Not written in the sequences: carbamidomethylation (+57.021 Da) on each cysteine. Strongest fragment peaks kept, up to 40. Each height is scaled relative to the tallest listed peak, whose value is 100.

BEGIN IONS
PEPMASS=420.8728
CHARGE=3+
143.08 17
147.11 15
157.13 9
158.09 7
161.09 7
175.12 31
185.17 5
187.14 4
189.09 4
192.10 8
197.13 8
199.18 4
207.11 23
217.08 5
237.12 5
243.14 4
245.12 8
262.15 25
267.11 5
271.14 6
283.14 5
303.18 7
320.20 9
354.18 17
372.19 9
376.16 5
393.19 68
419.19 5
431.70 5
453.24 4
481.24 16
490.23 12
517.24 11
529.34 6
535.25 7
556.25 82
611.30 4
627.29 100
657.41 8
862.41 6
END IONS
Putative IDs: {"YTAGAAVAYMSR": "confident, 99%"}
Mods: none; Calculated mass: 1259.5969 Da; Intensity explained: 66%; From protein: Pescadillo homolog (lpd-7, Q95Y89); Residues whose order the peaks leave open: Y1-A6
Peaks accounted for:
143.08  internal-AA
158.09  y1-NH3
175.12  y1
237.12  a2
245.12  y2-NH3
262.15  y2
271.14  internal-AGAA
376.16  y3-NH3
393.19  y3
490.23  y10-NH3++
517.24  b6-H2O
535.25  b6
556.25  y4
627.29  y5

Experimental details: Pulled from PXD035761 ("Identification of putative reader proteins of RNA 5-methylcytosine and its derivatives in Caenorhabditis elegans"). Sample: Caenorhabditis elegans. Experimental condition: material: whole worm lysate, RNA bait pulldown; time: gravid adult; medium: NGM plates with E. coli HB101. Peptides were produced with trypsin as the protease. Instrument = Q Exactive. Multiply charged fragments may be listed at their singly charged m/z, since the data were charge-deconvoluted.